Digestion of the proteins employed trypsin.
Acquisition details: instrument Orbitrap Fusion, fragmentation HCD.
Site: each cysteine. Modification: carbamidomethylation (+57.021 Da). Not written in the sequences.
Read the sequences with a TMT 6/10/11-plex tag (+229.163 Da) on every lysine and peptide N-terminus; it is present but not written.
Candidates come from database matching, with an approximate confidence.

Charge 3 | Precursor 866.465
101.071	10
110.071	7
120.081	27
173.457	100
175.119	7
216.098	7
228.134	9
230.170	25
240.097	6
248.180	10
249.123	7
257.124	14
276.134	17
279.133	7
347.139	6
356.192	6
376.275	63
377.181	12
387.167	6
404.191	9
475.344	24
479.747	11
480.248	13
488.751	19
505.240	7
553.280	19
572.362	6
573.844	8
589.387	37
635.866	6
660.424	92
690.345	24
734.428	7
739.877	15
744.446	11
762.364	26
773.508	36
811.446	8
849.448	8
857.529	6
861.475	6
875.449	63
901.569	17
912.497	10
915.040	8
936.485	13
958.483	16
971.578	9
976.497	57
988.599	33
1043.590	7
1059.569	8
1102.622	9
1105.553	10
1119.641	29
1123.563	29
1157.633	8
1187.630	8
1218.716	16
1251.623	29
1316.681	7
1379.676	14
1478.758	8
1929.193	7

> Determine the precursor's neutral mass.
The m/z less the proton mass (1.00728), all multiplied by 3, is 2596.373 Da.

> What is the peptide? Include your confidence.
M[+15.9949]QQEITFQQVMSQIANVK
Confidence: secure, 99%

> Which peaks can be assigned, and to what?
660.424 is y4 | 875.449 is b5 | 376.275 is y1 | 976.497 is b6 | 589.387 is y3 | 773.508 is y5 | 988.599 is y7 | 1119.641 is y8 | 1251.623 is b8 | 1123.563 is b7 | 120.081 is immonium F | 762.364 is b4 | 230.170 is intact tag | 475.344 is y2 | 276.134 is internal FQ | 901.569 is y6 | 958.483 is b6-H2O | 1218.716 is y9 | 257.124 is internal QQ | 1379.676 is b9 | 377.181 is internal TFQ | 1105.553 is b7-H2O | 101.071 is immonium Q | 912.497 is b6-CH4SO | 228.134 is internal QV | 404.191 is internal FQQ | 1102.622 is y8-NH3 | 971.578 is y7-NH3 | 1478.758 is b10 | 811.446 is y12++ | 1187.630 is b8-CH4SO | 1059.569 is b7-CH4SO | 249.123 is internal TF | 216.098 is internal SQ | 505.240 is internal TFQQ | 356.192 is internal QQV | 572.362 is y3-NH3 | 347.139 is internal MSQ

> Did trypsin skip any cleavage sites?
The peptide contains none.

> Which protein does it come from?
Mitochondrial calcium uniporter regulator 1 (MCUR1, Q96AQ8), residues 211 to 228.

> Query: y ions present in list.
y1, y2, y3, y4, y5, y6, y7, y8, y9 and y12.

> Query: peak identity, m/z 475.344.
For m/z 475.344, the assignment is y2: the last 2 residues (VK), charge 1+.